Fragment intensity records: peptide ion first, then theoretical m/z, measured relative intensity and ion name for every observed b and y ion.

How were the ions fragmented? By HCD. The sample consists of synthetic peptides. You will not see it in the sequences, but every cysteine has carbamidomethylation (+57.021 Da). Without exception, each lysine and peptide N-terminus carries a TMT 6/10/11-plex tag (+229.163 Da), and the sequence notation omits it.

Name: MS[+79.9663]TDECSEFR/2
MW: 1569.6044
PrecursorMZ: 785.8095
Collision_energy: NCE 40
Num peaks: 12
175.1190 90 y1
322.1874 100 y2
361.2107 43 b1
451.2299 8 y3
528.2090 3 b2
538.2620 9 y4
698.2927 27 y5
744.2837 7 b4
827.3352 60 y6
873.3263 4 b5
942.3622 10 y7
1043.4098 14 y8

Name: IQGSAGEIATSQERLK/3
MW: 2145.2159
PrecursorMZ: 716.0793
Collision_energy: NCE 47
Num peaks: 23
323.2341 11 y3++
343.2543 95 b1
376.2757 100 y1
387.7554 3 y4++
471.3128 52 b2
489.3598 55 y2
528.3343 23 b3
581.3431 3 y8++
615.3663 41 b4
637.8851 5 y9++
645.4609 11 y3
686.4034 25 b5
743.4249 47 b6
774.5035 2 y4
838.4625 3 y14++
872.4675 80 b7
985.5516 8 b8
989.5941 8 y6
1056.5887 5 b9
1090.6418 5 y7
1161.6790 13 y8
1274.7629 7 y9
1460.8270 4 y11

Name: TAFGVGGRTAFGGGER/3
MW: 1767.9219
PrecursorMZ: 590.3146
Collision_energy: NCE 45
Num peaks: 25
175.1190 100 y1
181.0951 3 y3++
304.1616 4 y2
331.2179 32 b1
402.2550 51 b2
418.2045 10 y4
475.2259 35 y5
488.2823 8 b8++
532.7653 4 y11++
549.3234 28 b3
574.3247 8 b10++
582.2994 4 y12++
606.3448 74 b4
610.8102 4 y13++
622.2944 24 y6
676.3696 4 b12++
684.3444 4 y14++
693.3315 27 y7
705.4133 21 b5
733.3911 6 b14++
762.4348 11 b6
794.3792 29 y8
797.9124 4 b15++
819.4562 7 b7
1064.5232 6 y11

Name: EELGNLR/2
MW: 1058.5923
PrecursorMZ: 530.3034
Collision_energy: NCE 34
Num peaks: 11
175.1190 76 y1
288.2030 8 y2
359.2128 30 b1
459.2674 12 y4
488.2554 55 b2
572.3515 39 y5
601.3395 36 b3
658.3609 41 b4
701.3940 30 y6
772.4039 100 b5
885.4879 28 b6

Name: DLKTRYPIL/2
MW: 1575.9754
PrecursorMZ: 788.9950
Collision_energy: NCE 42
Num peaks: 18
245.1860 10 y2
342.2387 26 y3
345.1971 100 b1
458.2812 34 b2
458.7970 11 b4++
505.3021 9 y4
536.8476 73 b5++
560.3580 23 y7++
616.9000 68 y8++
618.3793 12 b6++
661.4032 22 y5
666.9056 10 b7++
723.4477 13 b8++
762.4509 16 y6
815.5391 13 b3
916.5868 15 b4
1119.7087 19 y7
1232.7928 41 y8

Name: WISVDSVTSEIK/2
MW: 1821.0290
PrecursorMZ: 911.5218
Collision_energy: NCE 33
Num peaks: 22
376.2757 79 y1
416.2495 100 b1
489.3598 44 y2
529.3336 66 b2
616.3656 33 b3
618.4024 12 y3
705.4344 21 y4
715.4340 19 b4
806.4821 36 y5
830.4610 64 b5
905.5505 11 y6
917.4930 18 b6
992.5825 47 y7
1016.5614 16 b7
1107.6095 25 y8
1117.6091 9 b8
1204.6411 3 b9
1206.6779 11 y9
1293.7100 38 y10
1333.6837 15 b10
1406.7939 22 y11
1446.7678 8 b11

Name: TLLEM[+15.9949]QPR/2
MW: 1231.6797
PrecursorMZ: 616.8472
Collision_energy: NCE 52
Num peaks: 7
175.1190 50 y1
272.1717 69 y2
331.2179 99 b1
400.2303 14 y3
444.3019 100 b2
557.3860 51 b3
686.4286 33 b4

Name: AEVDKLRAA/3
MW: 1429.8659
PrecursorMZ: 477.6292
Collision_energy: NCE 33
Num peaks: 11
161.0921 10 y2
301.2073 4 b1
317.1932 4 y3
394.2712 100 y5++
430.2499 26 b2
451.7847 3 y6++
501.3052 77 b5++
529.3184 8 b3
557.8472 33 b6++
565.8402 17 y8++
644.3453 52 b4

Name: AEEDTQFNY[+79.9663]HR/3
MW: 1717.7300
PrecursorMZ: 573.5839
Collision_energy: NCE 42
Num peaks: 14
175.1190 39 y1
278.1074 1 y3++
301.2073 20 b1
312.1779 16 y2
335.1289 2 y4++
408.6631 2 y5++
430.2499 45 b2
555.2075 20 y3
559.2925 41 b3
669.2504 38 y4
674.3195 100 b4
775.3671 14 b5
816.3188 34 y5
903.4257 7 b6

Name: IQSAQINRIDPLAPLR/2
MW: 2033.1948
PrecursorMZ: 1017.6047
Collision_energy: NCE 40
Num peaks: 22
175.1190 17 y1
343.2543 12 b1
385.2558 8 y3
456.2929 4 y4
471.3128 8 b2
558.3448 6 b3
569.3770 1 y5
570.8380 1 b8++
629.3820 8 b4
666.4297 100 y6
684.8935 13 b10++
733.4199 1 b11++
757.4406 15 b5
781.4567 1 y7
789.9619 3 b12++
825.4805 3 b13++
870.5247 7 b6
984.5676 4 b7
1140.6687 6 b8
1253.7527 2 b9
1368.7797 33 b10
1649.9536 1 b13

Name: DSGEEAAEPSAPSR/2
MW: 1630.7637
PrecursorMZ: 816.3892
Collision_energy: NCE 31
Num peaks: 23
175.1190 8 y1
345.1971 33 b1
359.2037 12 y3
430.2408 4 y4
432.2292 7 b2
489.2506 4 b3
614.3256 100 y6
618.2932 18 b4
743.3682 8 y7
747.3358 21 b5
814.4053 10 y8
818.3729 15 b6
885.4424 19 y9
889.4100 17 b7
1014.4850 12 y10
1018.4526 86 b8
1115.5054 2 b9
1143.5277 1 y11
1200.5491 8 y12
1202.5375 4 b10
1273.5746 15 b11
1287.5812 24 y13
1457.6593 4 b13

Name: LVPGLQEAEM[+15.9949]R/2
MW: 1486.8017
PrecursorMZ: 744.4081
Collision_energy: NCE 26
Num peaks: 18
175.1190 5 y1
322.1544 17 y2
343.2543 37 b1
442.3227 100 b2
522.2341 9 y4
523.7504 3 y9++
539.3754 1 b3
573.2846 4 y10++
596.3969 1 b4
709.4810 5 b5
779.3352 2 y6
837.5396 3 b6
949.4407 2 y8
966.5822 12 b7
1046.4935 73 y9
1145.5619 17 y10
1166.6619 18 b9
1313.6973 3 b10

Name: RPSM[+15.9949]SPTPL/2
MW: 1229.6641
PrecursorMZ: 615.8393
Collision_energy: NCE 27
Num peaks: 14
229.1547 100 y2
330.2024 1 y3
359.1994 2 b4++
386.2713 13 b1
402.7154 5 b5++
427.2551 4 y4
451.2418 2 b6++
501.7656 52 b7++
514.2871 2 y5
550.2920 3 b8++
717.3915 1 b4
804.4235 3 b5
845.4073 4 y8
1002.5240 21 b7

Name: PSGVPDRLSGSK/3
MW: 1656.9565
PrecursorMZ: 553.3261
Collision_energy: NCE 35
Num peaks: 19
376.2757 22 y1
414.2550 5 b2
438.7769 100 y6++
463.3078 10 y2
469.7665 36 b7++
471.2765 21 b3
520.3292 34 y3
526.3085 5 b8++
544.8167 19 y8++
570.3448 76 b4
594.3509 11 y9++
598.3353 3 b10++
607.3613 58 y4
622.8616 11 y10++
641.8513 6 b11++
666.3777 12 y11++
720.4453 38 y5
782.4246 48 b6
1088.6261 5 y8